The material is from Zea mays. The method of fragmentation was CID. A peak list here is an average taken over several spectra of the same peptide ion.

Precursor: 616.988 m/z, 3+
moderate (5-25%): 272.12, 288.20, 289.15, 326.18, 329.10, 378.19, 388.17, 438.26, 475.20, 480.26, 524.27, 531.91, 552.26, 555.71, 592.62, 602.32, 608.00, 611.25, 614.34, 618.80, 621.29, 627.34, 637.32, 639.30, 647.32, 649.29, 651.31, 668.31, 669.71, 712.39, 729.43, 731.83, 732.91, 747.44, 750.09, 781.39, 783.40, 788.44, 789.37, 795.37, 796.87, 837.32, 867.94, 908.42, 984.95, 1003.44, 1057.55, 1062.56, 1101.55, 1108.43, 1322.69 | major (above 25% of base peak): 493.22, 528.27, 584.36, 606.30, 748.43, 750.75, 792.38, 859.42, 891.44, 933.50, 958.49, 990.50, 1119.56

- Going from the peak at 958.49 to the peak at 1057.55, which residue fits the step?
  The gap amounts to 99.06; the matching residue is valine (V) at residue mass 99.07.

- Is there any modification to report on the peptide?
  The answer is no.

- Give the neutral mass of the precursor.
  From (m/z − 1.00728) × 3 we get 1847.942 Da.

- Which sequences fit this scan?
  NGDLKPYAVVWIDSGSK, probability 0.99

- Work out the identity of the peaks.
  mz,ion
378.19,y4
388.17,y7-NH3^2+
475.20,y5-H2O
493.22,y5
528.27,b5
606.30,y6
792.38,y7
859.42,b8
867.94,y16^2+
891.44,y8
958.49,b9
990.50,y9
1057.55,b10

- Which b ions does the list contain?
  b5, b8, b9 and b10.

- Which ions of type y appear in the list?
  y4, y5, y6, y7, y8, y9 and y16.